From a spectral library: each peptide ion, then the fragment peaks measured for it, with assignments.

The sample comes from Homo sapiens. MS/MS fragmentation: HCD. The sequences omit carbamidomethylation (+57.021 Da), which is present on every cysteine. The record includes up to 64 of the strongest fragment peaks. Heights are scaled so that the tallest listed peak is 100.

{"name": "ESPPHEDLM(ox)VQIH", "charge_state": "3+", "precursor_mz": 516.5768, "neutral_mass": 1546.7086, "moz": [110.071,126.055,133.086,155.070,156.077,171.076,173.081,177.113,189.087,195.122,199.071,217.082,228.134,235.119,248.647,251.150,269.161,278.112,287.148,288.623,290.164,322.165,331.170,349.184,375.170,378.706,379.209,380.190,397.218,418.682,423.218,438.549,444.552,479.187,483.236,483.569,489.240,496.287,499.275,502.235,503.230,530.235,537.273,569.269,576.239,579.325,585.799,588.290,617.796,634.322,634.827,643.323,659.279,666.323,689.323,774.303,836.359,859.387,869.374,887.387,1000.482,1034.422,1063.489,1176.568], "height": [32.8,25.4,15.4,11.3,100.0,34.2,6.5,8.4,22.2,7.8,20.1,9.1,15.8,13.2,6.5,7.1,39.2,6.4,7.2,21.0,13.2,11.1,7.3,7.6,9.5,7.0,17.1,18.2,15.4,14.3,38.5,6.2,8.1,10.7,7.1,7.9,39.8,63.3,77.6,11.4,8.4,6.6,16.1,12.4,28.6,8.8,20.6,7.2,22.1,14.2,14.8,28.9,6.6,36.9,15.2,78.2,7.6,11.5,6.9,58.4,7.8,10.4,6.5,6.8], "ann": ["immonium H","","","","y1","","","","a2","","b2-H2O","b2","int VQ","int PH","y4++","y2-H2O","y2","","","","y5-CH4SO++","y5++","","","int M(ox)VQ","y6++","y3-H2O","y3-NH3","y3","","","","y11+++","int PHED","","","","y4","","","","b5-H2O","y9-CH4SO++","y9++","int PPHED","y5-CH4SO","y10-CH4SO++","","y10++","y11-CH4SO++","y11-CH4SO++ iso1","y5","b6-H2O","y11++","int PPHEDL","b7-H2O","","","","b8-H2O","y8","b9-H2O","",""]}
Chance of being right: 99%